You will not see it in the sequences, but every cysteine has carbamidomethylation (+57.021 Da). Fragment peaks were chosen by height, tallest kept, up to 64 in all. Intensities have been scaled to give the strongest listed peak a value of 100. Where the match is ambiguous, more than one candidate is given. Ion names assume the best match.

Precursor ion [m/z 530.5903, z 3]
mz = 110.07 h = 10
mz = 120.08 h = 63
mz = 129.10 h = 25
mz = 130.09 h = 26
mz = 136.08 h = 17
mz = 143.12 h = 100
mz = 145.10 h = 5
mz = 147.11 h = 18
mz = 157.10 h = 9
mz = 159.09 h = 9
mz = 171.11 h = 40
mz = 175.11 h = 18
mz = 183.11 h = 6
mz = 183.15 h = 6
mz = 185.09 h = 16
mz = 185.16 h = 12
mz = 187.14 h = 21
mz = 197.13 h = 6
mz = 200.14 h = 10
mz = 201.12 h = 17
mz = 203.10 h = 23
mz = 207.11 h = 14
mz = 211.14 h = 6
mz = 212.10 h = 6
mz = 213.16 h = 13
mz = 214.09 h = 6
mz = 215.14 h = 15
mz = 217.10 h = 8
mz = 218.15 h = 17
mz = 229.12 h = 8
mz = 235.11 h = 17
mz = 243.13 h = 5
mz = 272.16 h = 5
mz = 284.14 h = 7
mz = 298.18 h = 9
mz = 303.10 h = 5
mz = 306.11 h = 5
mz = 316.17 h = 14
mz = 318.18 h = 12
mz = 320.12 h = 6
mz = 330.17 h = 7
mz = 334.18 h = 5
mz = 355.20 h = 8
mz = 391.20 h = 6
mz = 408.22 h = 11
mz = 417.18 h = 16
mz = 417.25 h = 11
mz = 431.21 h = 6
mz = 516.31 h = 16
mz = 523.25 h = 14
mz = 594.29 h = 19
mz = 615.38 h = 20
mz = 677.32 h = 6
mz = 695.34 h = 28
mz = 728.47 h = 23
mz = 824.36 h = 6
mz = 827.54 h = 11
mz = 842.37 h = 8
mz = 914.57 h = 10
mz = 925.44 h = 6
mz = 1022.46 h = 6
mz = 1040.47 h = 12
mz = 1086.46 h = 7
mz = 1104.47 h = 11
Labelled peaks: 147.11 (y1 +K) | 218.15 (y2 +A) | 408.22 (y3 +W(kyn)) | 523.25 (y4 +D) | 594.29 (y5 +A) | 695.34 (y6 +T) | 842.37 (y7 +M(ox)) | 1104.47 (y9 +DF) | 171.11 (b2 +AV) | 272.16 (b3 +T) | 129.10 (y1-H2O) | 130.09 (y1-NH3) | 200.14 (y2-H2O) | 201.12 (y2-NH3) | 391.20 (y3-NH3) | 677.32 (y6-H2O) | 824.36 (y7-H2O) | 925.44 (y8-CH4SO) | 1040.47 (y9-CH4SO) | 1086.46 (y9-H2O) | 355.20 (b4-H2O) | 143.12 (a2) | 175.11 (int. TT-CO) | 185.09 (int. TT-H2O) | 187.14 (int. TI-CO) | 197.13 (int. TI-H2O) | 203.10 (int. TT) | 215.14 (int. TI) | 229.12 (int. ID) | 306.11 (int. DW(kyn)) | 330.17 (int. TID) | 431.21 (int. TTID) | 120.08 (immonium F) | 159.09 (immonium W)
Top candidate: AVTTIDFM(ox)TADW(kyn)AK
Probability correct: 0.90
PTMs: oxidation on M8 and oxidation to kynurenine on W12
Chemical formula: C70H108N16O24S
Matched intensity: 66%
Bonds covered: 10 of 13
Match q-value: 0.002
Protein: GMP synthase [glutamine-hydrolyzing] (guaA, A3DCD4)
Position in protein: 460-473
Residues the ladder does not order: A1-V2, T4-I5, D6-F7

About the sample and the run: Recorded for this sample: organism: SEM1b microbial consortium (Ruminiclostridium thermocellum, Coprothermobacter proteolyticus, Methanothermobacter thermautotrophicus and others); material: cells from culture; medium: spruce cellulose medium; time: 13 h. Digest: trypsin. MS2 spectra: HCD, acquired on Q Exactive.